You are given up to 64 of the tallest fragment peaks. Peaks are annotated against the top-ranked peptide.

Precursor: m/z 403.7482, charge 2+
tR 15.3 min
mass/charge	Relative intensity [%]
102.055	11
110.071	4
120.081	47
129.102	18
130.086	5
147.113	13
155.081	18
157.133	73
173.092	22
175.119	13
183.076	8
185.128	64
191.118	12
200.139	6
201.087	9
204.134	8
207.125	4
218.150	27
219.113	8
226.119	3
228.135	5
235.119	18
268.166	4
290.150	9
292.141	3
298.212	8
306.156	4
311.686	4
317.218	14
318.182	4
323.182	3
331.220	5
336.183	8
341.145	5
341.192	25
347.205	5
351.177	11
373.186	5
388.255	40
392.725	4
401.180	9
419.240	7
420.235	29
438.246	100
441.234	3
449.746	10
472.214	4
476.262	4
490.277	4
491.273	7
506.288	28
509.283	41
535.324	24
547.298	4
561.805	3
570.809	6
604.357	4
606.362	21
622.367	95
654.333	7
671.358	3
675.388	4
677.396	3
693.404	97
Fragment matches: 110.071 (imm(H)); 129.102 (y1-H2O); 130.086 (y1-NH3); 147.113 (y1); 157.133 (a2); 185.128 (b2); 204.134 (y2); 207.125 (int PH-CO); 235.119 (int PH); 292.141 (int PHG); 298.212 (b3); 306.156 (int APH); 311.686 (y6^2); 323.182 (y3-H2O); 341.192 (y3); 347.205 (y7^2); 419.240 (int LAPH); 420.235 (y4-H2O); 438.246 (y4); 509.283 (y5); 622.367 (y6); 693.404 (y7)
Sequence: IALAPHGK (confident, 99%)
PTMs: none
Bonds covered: 7 of 7
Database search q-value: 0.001
Source protein: Transcriptional regulator, MarR family with acetyltransferase activity (Amuc_0834, B2UQD2)
Residues: 98-105
Organism: Akkermansia muciniphila
Neutral mass: 805.482 Da
Residues the ladder does not order: none

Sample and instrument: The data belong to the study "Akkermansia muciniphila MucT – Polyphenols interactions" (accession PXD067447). Sample: Akkermansia muciniphila ATCC BAA-835. Recorded for this sample: strain: MucT (ATCC BAA-835); material: cells; medium: basal medium; treatment: vehicle control; time: 12 h. Proteolytic enzyme: trypsin. Mass spectrometer Orbitrap Exploris 480, fragmentation HCD.